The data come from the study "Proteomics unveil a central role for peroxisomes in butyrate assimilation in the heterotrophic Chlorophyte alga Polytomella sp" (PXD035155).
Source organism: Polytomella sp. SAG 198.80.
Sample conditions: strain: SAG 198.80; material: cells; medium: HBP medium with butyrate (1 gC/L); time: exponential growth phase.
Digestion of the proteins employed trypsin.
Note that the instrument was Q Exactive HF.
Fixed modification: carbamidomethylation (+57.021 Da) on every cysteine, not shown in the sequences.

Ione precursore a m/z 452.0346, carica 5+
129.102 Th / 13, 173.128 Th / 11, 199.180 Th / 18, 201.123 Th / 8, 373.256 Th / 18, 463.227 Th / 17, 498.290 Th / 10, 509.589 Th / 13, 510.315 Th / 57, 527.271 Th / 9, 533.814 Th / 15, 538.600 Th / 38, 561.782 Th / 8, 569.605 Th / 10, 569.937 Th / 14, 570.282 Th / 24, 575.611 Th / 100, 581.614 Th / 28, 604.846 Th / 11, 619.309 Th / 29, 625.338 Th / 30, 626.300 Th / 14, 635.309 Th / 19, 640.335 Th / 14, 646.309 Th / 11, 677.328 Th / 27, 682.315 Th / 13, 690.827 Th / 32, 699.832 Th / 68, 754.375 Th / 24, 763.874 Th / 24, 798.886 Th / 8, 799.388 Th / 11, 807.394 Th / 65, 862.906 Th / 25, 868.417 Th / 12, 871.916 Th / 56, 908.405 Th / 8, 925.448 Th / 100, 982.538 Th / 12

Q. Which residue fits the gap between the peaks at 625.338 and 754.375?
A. Subtraction gives 129.037, which matches the residue mass of glutamate (E) (129.043).

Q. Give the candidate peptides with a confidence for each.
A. IISSIESKEESKGNEDHVVR [0.99]

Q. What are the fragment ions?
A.
- 173.128: IS-CO internal
- 199.180: a2
- 201.123: IS internal
- 373.256: y3
- 463.227: y8++
- 509.589: y13+++
- 510.315: y4
- 527.271: y9++
- 538.600: y14+++
- 561.782: y10-H2O++
- 581.614: y15+++
- 619.309: y16+++
- 625.338: y5
- 626.300: y11-H2O++
- 635.309: y11++
- 677.328: y18+++
- 690.827: y12-H2O++
- 699.832: y12++
- 754.375: y6
- 763.874: y13++
- 798.886: y14-NH3++
- 799.388: y14-NH3++ 13C
- 807.394: y14++
- 862.906: y15-H2O++
- 868.417: y7
- 871.916: y15++
- 925.448: y8

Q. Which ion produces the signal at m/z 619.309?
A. That's y16+++ at m/z 619.309, in other words the last 16 residues (IESKEESKGNEDHVVR), charge 3+.

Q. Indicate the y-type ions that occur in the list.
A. y3, y4, y5, y6, y7, y8, y9, y11, y12, y13, y14, y15, y16 and y18.

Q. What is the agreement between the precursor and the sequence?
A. Error in ppm: -1.2 (calculated m/z 452.0351).